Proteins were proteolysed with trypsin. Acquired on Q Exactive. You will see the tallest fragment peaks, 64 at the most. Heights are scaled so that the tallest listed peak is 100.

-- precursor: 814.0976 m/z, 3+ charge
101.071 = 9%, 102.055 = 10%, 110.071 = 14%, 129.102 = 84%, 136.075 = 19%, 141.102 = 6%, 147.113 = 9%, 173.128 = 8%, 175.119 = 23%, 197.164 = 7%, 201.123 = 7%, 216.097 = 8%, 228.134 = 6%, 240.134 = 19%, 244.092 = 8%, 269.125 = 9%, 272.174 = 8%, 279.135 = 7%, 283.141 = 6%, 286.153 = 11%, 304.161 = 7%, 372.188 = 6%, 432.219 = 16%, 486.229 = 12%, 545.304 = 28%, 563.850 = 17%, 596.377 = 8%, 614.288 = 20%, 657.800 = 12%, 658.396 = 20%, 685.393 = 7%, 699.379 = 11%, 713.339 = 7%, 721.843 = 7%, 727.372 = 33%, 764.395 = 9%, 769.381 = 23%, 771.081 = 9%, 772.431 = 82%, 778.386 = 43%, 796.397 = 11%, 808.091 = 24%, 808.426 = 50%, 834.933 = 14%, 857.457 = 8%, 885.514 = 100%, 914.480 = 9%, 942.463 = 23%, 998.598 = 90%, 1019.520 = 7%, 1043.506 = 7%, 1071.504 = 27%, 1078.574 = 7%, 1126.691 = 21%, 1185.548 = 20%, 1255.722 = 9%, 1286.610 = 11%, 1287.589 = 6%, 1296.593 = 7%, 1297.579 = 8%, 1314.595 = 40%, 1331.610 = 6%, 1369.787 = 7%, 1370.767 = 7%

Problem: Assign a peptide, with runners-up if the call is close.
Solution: ERAEQLSQENEKLINLLQER
Est. probability: 99%

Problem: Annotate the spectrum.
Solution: 101.071 is immonium Q, 102.055 is a1, 173.128 is internal LS-CO, 175.119 is y1, 201.123 is internal LS, 216.097 is internal SQ, 228.134 is internal IN, 244.092 is internal EN, 269.125 is b2-NH3, 286.153 is b2, 304.161 is y2, 372.188 is internal NEK, 432.219 is y3, 486.229 is b4, 545.304 is y4, 563.850 is y9 2+, 614.288 is b5, 657.800 is b11 2+, 685.393 is y11 2+, 699.379 is a6, 713.339 is b12-NH3 2+, 721.843 is b12 2+, 727.372 is b6, 769.381 is b13-H2O 2+, 771.081 is y19 3+, 772.431 is y6, 778.386 is b13 2+, 796.397 is b7-H2O, 808.091 is precursor-H2O 3+, 808.426 is precursor-NH3 3+, 834.933 is b14 2+, 857.457 is y14 2+, 885.514 is y7, 942.463 is b8, 998.598 is y8, 1043.506 is a9, 1071.504 is b9, 1126.691 is y9, 1185.548 is b10, 1314.595 is b11, 1369.787 is y11